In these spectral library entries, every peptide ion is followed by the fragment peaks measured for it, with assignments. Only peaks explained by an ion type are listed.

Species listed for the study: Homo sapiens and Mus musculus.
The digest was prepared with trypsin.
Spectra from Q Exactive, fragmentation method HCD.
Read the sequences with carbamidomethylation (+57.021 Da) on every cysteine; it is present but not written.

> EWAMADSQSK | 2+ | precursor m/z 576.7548
101.071;0.03 <imm(Q)>
102.055;0.04 <a1>
104.054;0.19 <imm(M)>
129.102;0.26 <y1-H2O>
130.086;0.05 <y1-NH3>
147.113;0.21 <y1>
159.092;0.09 <imm(W)>
175.090;0.29 <internal AM-CO>
187.072;0.03 <internal AD>
203.086;0.17 <internal AM>
216.099;0.03 <internal SQ>
216.133;0.03 <y2-H2O>
234.145;0.28 <y2>
288.135;0.54 <a2>
298.119;0.77 <b2-H2O>
316.130;0.20 <b2>
344.194;0.05 <y3-H2O>
369.156;0.75 <b3-H2O>
387.166;0.14 <b3>
449.236;0.36 <y4>
500.199;0.04 <b4-H2O>
564.264;0.43 <y5>
617.286;0.03 <y6-H2O>
635.300;1.00 <y6>
766.339;0.56 <y7>
837.376;0.68 <y8>
How sure: 0.99